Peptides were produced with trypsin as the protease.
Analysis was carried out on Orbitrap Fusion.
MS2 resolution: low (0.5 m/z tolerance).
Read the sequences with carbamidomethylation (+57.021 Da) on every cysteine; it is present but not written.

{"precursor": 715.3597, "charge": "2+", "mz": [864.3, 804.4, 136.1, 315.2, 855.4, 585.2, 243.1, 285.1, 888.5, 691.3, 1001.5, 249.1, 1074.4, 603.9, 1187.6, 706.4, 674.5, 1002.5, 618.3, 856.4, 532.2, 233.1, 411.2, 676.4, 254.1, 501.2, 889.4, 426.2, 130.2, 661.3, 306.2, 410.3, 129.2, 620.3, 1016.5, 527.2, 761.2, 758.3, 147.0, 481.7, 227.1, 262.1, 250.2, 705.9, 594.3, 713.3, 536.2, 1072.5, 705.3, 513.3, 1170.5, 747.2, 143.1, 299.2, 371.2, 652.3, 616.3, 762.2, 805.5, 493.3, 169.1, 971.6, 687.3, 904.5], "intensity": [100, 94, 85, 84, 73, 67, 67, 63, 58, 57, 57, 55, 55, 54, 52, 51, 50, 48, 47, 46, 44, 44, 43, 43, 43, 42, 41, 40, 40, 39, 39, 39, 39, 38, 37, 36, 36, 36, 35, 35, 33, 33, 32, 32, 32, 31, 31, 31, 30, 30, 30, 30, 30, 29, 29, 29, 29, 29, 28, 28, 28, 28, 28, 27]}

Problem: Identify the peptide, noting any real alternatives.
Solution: LFPAHFTGEDPAK, 99%

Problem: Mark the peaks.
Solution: y1 147.0; a2 233.1; b2-18 243.1; y3 315.2; b4-18 411.2; y11^2 585.2; y6 616.3; precursor-18^2 706.4; b6 713.3; y8 864.3; y9 1001.5; y10 1072.5

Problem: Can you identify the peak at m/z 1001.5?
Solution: Identity of m/z 1001.5: y9 - the last 9 residues (HFTGEDPAK), charge 1+.

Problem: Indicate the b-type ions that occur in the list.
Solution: b6.

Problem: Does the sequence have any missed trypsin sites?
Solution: Missed sites: 0.